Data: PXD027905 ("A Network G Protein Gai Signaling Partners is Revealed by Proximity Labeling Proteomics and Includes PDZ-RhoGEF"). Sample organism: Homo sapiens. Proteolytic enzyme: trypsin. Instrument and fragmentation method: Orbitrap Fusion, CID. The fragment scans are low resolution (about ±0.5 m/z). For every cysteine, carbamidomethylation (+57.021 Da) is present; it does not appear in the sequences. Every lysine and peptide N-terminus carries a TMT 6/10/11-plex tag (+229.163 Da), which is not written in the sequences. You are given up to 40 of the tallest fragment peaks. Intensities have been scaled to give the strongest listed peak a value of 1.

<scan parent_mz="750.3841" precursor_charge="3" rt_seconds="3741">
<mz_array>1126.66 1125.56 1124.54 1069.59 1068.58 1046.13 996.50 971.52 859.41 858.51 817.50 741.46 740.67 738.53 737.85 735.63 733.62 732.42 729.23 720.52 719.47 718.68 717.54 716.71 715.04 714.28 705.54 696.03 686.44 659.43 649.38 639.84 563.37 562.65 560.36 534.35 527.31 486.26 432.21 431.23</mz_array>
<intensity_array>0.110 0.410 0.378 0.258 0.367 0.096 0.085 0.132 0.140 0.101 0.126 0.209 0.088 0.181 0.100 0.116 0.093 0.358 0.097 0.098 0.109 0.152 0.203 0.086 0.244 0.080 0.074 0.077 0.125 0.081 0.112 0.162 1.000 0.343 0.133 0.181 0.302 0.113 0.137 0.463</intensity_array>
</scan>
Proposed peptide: ATCAPQ[+0.9840]HGAPGPGPADASK
Estimated confidence: 95%
Competing matches: none found
Chemical formula: C90[13C]8H155N25[15N]2O31S; Calculated monoisotopic mass: 2248.1312 Da; Precursor error: -0.3 ppm; Explained intensity: 37%; From protein: Filamin-A (FLNA, P21333); Position in protein: 2541-2559
Fragment matches:
486.26: y8^2+
527.31: b8^2+
534.35: y3
562.65: b9^2+
639.84: b11^2+
649.38: y4
696.03: y13^2+
716.71: b13^2+
817.50: y6
858.51: b16^2+
859.41: b6
971.52: y8
996.50: b7
1124.54: b9
1125.56: y10
1126.66: y10 M+1